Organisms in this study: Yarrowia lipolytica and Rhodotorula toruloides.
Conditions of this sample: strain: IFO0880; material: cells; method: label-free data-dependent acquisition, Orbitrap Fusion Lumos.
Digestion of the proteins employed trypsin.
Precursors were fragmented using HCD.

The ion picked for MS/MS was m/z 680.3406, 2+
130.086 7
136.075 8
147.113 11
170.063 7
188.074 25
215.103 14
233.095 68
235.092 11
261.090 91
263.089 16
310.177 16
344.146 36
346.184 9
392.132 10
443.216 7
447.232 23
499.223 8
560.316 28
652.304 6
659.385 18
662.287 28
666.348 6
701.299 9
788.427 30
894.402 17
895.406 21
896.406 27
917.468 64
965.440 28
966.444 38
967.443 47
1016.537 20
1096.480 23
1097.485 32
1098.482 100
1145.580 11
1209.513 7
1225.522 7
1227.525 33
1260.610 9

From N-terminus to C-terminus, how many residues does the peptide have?
12 residues in total.

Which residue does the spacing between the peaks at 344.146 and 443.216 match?
It works out to 99.070, which fits valine (V) (residue mass 99.068).

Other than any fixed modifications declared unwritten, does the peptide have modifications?
No, none.

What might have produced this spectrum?
1. VDEVEEVLTGNR	99%

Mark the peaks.
346.184 y3, 447.232 y4, 560.316 y5, 659.385 y6, 788.427 y7, 917.468 y8, 1016.537 y9, 1145.580 y10, 1260.610 y11, 215.103 b2, 344.146 b3, 443.216 b4, 701.299 b6
Likely also present: MEMAC(nem)DQLYK, 2+, precursor 678.78. Ions: 147.113 y1, 261.090 b2, 310.177 y2, 392.132 b3, 666.348 y5, 894.402 y6, 965.440 y7, 1096.480 y8, 1225.522 y9